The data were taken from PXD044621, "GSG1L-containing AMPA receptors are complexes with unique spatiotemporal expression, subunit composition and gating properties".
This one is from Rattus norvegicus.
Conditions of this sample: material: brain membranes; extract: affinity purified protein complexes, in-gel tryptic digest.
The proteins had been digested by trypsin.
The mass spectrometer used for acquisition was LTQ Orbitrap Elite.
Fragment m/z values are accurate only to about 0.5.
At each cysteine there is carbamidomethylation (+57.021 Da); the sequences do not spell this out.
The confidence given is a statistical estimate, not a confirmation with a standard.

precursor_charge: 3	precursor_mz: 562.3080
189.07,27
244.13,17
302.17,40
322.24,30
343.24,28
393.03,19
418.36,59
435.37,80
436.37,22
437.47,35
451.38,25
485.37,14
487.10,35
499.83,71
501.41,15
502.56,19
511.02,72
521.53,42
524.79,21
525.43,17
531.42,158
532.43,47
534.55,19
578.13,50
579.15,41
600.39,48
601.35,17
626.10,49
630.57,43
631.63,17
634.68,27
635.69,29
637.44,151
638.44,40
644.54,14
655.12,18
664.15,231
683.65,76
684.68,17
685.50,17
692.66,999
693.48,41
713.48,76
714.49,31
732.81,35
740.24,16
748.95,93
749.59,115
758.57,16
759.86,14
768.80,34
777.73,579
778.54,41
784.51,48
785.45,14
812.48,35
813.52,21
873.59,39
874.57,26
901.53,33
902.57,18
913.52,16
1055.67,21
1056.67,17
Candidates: unassigned
Measured neutral mass: 1683.902 Da